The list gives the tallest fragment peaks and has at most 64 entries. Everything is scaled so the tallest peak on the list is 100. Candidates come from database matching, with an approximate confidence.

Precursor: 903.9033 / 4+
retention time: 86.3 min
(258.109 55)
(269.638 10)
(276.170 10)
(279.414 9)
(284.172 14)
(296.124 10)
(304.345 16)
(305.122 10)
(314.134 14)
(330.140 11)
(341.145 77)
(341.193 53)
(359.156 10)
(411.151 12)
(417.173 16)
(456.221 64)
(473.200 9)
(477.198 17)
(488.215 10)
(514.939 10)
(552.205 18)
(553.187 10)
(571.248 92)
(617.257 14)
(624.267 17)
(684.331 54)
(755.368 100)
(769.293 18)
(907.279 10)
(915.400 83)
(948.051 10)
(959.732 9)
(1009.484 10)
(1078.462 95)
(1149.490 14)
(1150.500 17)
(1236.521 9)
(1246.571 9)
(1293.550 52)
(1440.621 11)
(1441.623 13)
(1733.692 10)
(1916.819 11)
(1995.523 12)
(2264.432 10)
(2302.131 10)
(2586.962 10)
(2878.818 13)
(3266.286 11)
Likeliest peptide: STSTNNPDQFELSFKPSEYFGSAYC(cam)AIDDGHK, probability 90%
Molecular formula: C158H226N40O56S | Calculated monoisotopic mass: 3611.5787 Da | Bonds covered: 13 of 31 | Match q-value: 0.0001 | Neutral mass: 3611.584 Da | Order not fixed by the main ion series: S1-K15, P16-Y19, H31-K32
Ion assignments:
m/z 755.368: y7+
m/z 1078.462: y9+
m/z 571.248: y5+
m/z 915.400: y8+
m/z 341.145: int(PDQ)
m/z 456.221: y4+
m/z 258.109: b3-H2O+
m/z 684.331: y6+
m/z 341.193: y3+
m/z 1293.550: y12+
m/z 477.198: int(PSEY)
m/z 1150.500: y10+ isotope
m/z 624.267: int(PSEYF)
m/z 417.173: int(STNN)
m/z 617.257: int(PDQFE)
m/z 1149.490: y10+
m/z 284.172: y2+
m/z 314.134: int(PSE)
m/z 1441.623: y13+ isotope
m/z 330.140: int(TNN)
m/z 1916.819: y17+
m/z 1440.621: y13+
m/z 359.156: b4-H2O+
m/z 276.170: int(FK)
m/z 296.124: int(PSE-H2O)
m/z 488.215: int(PDQF)
m/z 473.200: b5-H2O+
m/z 1236.521: y11+

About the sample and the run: Protein digestion was performed with trypsin. Mass spectrometer: Q Exactive.